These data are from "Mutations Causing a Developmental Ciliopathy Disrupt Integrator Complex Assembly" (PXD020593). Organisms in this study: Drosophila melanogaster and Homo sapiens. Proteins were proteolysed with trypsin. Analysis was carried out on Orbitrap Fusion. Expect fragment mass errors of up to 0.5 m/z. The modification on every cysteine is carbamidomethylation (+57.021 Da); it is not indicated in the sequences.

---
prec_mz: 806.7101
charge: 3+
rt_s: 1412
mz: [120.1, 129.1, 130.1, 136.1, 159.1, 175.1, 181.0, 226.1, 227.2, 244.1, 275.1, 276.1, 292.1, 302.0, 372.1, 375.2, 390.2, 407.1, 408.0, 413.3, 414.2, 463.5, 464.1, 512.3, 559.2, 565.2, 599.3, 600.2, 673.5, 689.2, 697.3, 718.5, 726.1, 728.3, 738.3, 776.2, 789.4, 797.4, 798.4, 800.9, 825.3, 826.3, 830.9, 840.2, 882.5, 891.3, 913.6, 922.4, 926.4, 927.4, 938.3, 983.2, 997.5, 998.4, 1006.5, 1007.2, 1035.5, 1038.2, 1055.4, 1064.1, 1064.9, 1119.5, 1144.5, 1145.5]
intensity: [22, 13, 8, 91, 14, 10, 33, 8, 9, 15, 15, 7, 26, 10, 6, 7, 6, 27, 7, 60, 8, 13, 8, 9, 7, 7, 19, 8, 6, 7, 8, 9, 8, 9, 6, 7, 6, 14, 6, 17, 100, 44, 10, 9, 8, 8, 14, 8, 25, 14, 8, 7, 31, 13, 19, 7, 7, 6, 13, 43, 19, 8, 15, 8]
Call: YQDWFQDKYFATPESHSLR (99%)
PTMs: none
Formula: C112H152N28O33
Monoisotopic mass: 2417.1077 Da
Precursor mass error: +0.3 ppm
Explained intensity: 72%
Cleavages seen: 13 of 18
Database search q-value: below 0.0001
Taxon: Drosophila melanogaster
Observed mass: 2417.108 Da
Peak labels:
ion	m/z
y1 +R	175.1
y3 +SL	375.2
y4 +H	512.3
y5 +S	599.3
y6 +E	728.3
y7 +P	825.3
y7++	413.3
y8 +T	926.4
y9 +A	997.5
y10 +F	1144.5
y12++ +KY	718.5
y15++ +FQD	913.6
y16++ +W	1006.5
y17++ +D	1064.1
b2 +YQ	292.1
b3 +D	407.1
b7	983.2
b12++	797.4
y14-H2O++	830.9
b2-NH3	275.1
a4	565.2
y14++ or a6	840.2
y17-NH3++ or y17-H2O++	1055.4
precursor-H2O+++	800.9
imm. F	120.1
imm. Y	136.1
imm. W	159.1
b3 isotope	408.0
y5 isotope	600.2
y7 isotope	826.3
y8 isotope	927.4
y9 isotope	998.4
y10 isotope	1145.5